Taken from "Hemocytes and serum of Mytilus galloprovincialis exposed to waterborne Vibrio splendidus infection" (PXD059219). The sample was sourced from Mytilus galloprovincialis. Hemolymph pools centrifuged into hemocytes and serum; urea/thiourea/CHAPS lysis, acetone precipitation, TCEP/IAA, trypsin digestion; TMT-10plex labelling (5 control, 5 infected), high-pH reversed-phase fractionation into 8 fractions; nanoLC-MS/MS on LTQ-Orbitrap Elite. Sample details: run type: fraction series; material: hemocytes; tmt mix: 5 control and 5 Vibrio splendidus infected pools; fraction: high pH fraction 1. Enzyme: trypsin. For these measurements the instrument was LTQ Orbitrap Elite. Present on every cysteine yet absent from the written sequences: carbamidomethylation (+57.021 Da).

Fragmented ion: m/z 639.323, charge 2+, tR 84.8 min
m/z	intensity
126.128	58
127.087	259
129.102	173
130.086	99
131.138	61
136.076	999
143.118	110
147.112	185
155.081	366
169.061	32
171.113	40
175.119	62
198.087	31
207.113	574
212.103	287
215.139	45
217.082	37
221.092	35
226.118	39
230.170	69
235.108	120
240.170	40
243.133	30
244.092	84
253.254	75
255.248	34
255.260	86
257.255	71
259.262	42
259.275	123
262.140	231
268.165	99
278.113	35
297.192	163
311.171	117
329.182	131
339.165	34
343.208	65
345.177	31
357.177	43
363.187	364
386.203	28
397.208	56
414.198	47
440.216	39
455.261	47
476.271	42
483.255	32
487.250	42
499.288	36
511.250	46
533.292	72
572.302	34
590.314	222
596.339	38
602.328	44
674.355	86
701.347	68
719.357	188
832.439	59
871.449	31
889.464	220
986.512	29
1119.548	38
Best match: AYGPGLEGGITDK [confident]
Mods: none
Molecular formula: C56H88N14O20
Monoisotopic mass: 1276.6299 Da
Bonds covered: 11 of 12
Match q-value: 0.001
Source protein: Calponin-homology (CH) domain-containing protein (MGAL_10B092334B, A0A8B6CEG0)
Position in protein: 1491-1503
Peaks accounted for: Imm-Y (136.076) | a2 (207.113) | internal-GP (155.081) | y3 (363.187) | internal-GPG (212.103) | internal-GP-CO (127.087) | y2 (262.140) | y6 (590.314) | y9 (889.464) | y7 (719.357) | y1 (147.112) | y1-H2O (129.102) | internal-GGIT (329.182) | b2 (235.108) | internal-GL-CO (143.118) | y1-NH3 (130.086) | internal-PGL (268.165) | internal-EGG (244.092) | y5 (533.292) | y7-H2O (701.347) | y8 (832.439) | internal-PGLE (397.208) | internal-PGLEGG (511.250) | internal-IT (215.139) | internal-GLEG (357.177) | y4 (476.271) | internal-GL (171.113) | internal-TD (217.082) | internal-YG (221.092) | y6-H2O (572.302) | y9-H2O (871.449) | y3-H2O (345.177) | internal-LE (243.133) | y10 (986.512)